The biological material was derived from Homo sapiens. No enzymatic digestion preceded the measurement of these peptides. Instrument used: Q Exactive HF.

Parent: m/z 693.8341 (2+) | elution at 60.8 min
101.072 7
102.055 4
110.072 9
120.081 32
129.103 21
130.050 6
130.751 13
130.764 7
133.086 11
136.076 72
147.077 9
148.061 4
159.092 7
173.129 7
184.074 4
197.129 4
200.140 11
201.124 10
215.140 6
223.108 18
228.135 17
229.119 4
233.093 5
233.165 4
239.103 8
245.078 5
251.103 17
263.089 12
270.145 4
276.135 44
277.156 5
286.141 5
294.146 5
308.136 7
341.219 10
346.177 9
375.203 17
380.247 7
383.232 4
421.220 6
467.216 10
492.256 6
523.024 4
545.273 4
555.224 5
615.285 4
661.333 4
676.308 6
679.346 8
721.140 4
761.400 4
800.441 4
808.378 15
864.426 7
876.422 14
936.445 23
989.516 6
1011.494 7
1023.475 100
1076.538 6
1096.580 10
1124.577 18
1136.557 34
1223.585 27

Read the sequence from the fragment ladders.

With a charge of 2+, the precursor at m/z 693.8341 amounts to 1385.654 Da as a neutral molecule.

y series, reading in from the C-terminus, initial value water plus a proton (19.018):
y1 148.061: +129.043 = E
y2 263.089: +115.028 = D
y? 679.346: +416.257 = an unresolved gap
y? 808.378: +129.032 = E
y? 936.445: +128.067 = Q
y? 1023.475: +87.030 = S
y? 1136.557: +113.082 = L/I
y? 1223.585: +87.028 = S
Delta (MH+ - last y): 163.08 = Y

Start at 1.007 (a proton) and follow the b series from the N-terminus:
b2 251.103: +250.096 = possibly S + Y
b? 864.426: +613.323 = an unresolved gap
b? 1011.494: +147.068 = F
b? 1124.577: +113.083 = L/I
Delta (MH+ - H2O - last b): 244.07 = possibly D + E, or M(+15.99) + P

Given the precursor mass, the b ion at 864.426 and the y ion at 679.346 break bonds that are 156.10 apart: R

Matched to YSISQERFLDE, 1385.646 Da calc. Telling L from I takes more than these masses.

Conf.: very strong
Ions assigned: y1 = 148.061, y2 = 263.089, y5 = 679.346, y6 = 808.378, y7 = 936.445, y8 = 1023.475, y9 = 1136.557, y10 = 1223.585, b2 = 251.103, b7 = 864.426, b8 = 1011.494, b9 = 1124.577, y1-H2O = 130.050, y2-H2O = 245.078, y5-H2O = 661.333, b2-H2O = 233.093, b3-H2O = 346.177, a2 = 223.108, a9 = 1096.580, SI-CO internal = 173.129, SI internal = 201.124, LD internal = 229.119, Imm-Q = 101.072, Imm-E = 102.055, Imm-F = 120.081, Imm-Y = 136.076